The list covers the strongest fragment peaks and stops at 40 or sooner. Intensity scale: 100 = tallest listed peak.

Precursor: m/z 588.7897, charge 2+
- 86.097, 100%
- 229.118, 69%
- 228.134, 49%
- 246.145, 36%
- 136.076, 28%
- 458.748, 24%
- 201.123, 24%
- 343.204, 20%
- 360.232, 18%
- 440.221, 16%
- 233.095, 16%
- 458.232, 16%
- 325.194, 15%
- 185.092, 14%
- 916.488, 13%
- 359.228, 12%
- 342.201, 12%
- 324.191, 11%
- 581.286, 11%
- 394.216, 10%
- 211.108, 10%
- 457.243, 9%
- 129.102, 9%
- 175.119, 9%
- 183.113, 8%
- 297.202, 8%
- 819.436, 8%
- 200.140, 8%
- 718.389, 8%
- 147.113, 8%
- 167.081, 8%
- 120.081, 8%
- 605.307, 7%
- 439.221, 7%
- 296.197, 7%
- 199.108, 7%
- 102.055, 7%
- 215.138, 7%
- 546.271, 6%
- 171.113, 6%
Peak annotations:
mz,ion
147.113,y1
605.307,y5
718.389,y6
819.436,y7
916.488,y8
458.748,y8++
129.102,y1-H2O
102.055,a1
233.095,a2
86.097,imm. L/I
Proposed sequence: EMPTINASWK (prob. 99%)
PTMs: none
Molecular formula: C52H81N13O16S
Matched intensity: 30%
Backbone bonds with an ion: 5 of 9
Precursor neutral mass: 1175.565 Da
Order not fixed by the main ion series: E1-M2, N6-W9

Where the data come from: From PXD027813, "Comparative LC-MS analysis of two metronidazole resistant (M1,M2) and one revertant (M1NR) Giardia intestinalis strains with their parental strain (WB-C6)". Source organism: Giardia lamblia ATCC 50803. Experimental condition: material: trophozoite cells; medium: TYI-S-33; strain: WB-C6; genotype: parental, metronidazole sensitive. Enzymatic digestion was performed using trypsin. Peptides were fragmented with HCD and the spectra were recorded on Q Exactive Plus.